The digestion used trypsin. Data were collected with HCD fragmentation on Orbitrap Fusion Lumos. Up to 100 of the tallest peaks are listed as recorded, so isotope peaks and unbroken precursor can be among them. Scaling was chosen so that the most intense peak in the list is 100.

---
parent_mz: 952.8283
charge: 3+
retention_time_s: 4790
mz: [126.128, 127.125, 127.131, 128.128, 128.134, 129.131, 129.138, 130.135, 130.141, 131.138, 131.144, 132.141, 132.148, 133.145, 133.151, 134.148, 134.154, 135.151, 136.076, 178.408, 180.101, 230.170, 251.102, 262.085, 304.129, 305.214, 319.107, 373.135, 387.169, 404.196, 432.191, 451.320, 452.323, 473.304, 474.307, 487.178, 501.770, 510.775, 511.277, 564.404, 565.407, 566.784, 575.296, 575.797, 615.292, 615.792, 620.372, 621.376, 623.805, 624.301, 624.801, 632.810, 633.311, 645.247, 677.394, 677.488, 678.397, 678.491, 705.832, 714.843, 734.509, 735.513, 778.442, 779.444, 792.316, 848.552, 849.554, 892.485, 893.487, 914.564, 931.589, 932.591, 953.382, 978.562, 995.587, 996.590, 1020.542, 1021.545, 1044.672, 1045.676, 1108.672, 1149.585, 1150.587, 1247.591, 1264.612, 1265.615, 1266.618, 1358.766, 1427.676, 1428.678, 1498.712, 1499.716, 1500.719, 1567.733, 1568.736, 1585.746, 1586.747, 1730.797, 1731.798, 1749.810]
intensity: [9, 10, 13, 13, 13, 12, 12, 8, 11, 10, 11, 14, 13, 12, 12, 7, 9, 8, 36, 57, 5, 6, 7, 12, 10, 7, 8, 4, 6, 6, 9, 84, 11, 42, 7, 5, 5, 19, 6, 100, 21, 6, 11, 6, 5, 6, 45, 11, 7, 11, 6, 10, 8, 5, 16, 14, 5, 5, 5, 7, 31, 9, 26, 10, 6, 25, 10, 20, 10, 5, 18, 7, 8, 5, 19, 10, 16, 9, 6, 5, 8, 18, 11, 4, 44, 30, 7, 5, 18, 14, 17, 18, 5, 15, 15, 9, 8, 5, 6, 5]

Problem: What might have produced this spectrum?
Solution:
1) (+304.21)-PAFGTNQEDYASYIM(+15.99)NGIIK(+304.21) | secure, 99%

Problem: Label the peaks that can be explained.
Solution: reporter 126.128, reporter 127.125, reporter 127.131, reporter 128.128, reporter 128.134, reporter 129.131, reporter 129.138, reporter 130.135, reporter 130.141, reporter 131.138, reporter 131.144, reporter 132.141, reporter 132.148, reporter 133.145, reporter 133.151, reporter 134.148, reporter 134.154, reporter 135.151, immonium Y 136.076, int SY 251.102, int M(+15.99)N 262.085, cleaved tag 305.214, int M(+15.99)NG 319.107, int QED 373.135, int IM(+15.99)NG 432.191, y1 451.320, y1 13C 452.323, b2 473.304, b2 13C 474.307, int NQED 487.178, y2 564.404, y2 13C 565.407, b3 620.372, b3 13C 621.376, b4 677.394, y3 677.488, b4 13C 678.397, y3 13C 678.491, y4 734.509, y4 13C 735.513, b5 778.442, b5 13C 779.444, y5 848.552, y5 13C 849.554, b6 892.485, b6 13C 893.487, y6-CH4SO 931.589, y6-CH4SO 13C 932.591, y6-NH3 978.562, y6 995.587, y6 13C 996.590, b7 1020.542, b7 13C 1021.545, y7-CH4SO 1044.672, y7-CH4SO 13C 1045.676, y7 1108.672, b8 1149.585, b8 13C 1150.587, b9-NH3 1247.591, b9 1264.612, b9 13C 1265.615, b9 13C2 1266.618, y9 1358.766, b10 1427.676, b10 13C 1428.678, b11 1498.712, b11 13C 1499.716, b11 13C2 1500.719, b12-H2O 1567.733, b12-H2O 13C 1568.736, b12 1585.746, b12 13C 1586.747, b13-H2O 1730.797, b13-H2O 13C 1731.798

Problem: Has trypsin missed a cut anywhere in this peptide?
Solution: No missed cleavages.